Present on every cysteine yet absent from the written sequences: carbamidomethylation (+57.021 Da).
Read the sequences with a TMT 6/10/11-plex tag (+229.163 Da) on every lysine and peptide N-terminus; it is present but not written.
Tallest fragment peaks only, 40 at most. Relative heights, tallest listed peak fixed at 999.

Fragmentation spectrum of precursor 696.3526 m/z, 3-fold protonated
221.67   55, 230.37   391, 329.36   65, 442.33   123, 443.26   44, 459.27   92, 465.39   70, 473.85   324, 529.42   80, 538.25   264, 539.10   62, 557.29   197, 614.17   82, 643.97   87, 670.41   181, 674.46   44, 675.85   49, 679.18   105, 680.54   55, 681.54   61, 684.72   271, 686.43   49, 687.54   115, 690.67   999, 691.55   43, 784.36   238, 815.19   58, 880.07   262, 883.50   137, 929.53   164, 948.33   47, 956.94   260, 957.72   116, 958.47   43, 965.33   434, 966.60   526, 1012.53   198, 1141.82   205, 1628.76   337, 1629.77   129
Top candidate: VNNLNVEENNSGDQRR (0.99)
PTMs: only the fixed ones | Monoisotopic mass: 2086.0354 Da | Error: +0.3 ppm | Bond coverage: 9 of 15 | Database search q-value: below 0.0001 | Source protein: Melanoma-associated antigen D1 (Maged1, Q9QYH6) | Species: Mus musculus | Order not shown by the fragments: N9-D13, Q14-R15
Fragment ions: y3²⁺ (230.37), b1 (329.36), y3-NH3 or b6²⁺ (442.33), y3 (459.27), y8²⁺ (473.85), a3 or y9-H2O²⁺ (529.42), y9²⁺ (538.25), b3 (557.29), b4 (670.41), parent-H2O³⁺ (690.67), b5 (784.36), y15²⁺ (880.07), b6 (883.50), b15²⁺ (956.94), b7 (1012.53), b13 (1628.76), b13 M+1 (1629.77)

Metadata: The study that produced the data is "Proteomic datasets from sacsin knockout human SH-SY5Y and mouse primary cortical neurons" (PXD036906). Sample: Mus musculus. Proteins were digested with trypsin. Acquired with CID fragmentation. Fragment masses are of low resolution, good to about 0.5 m/z.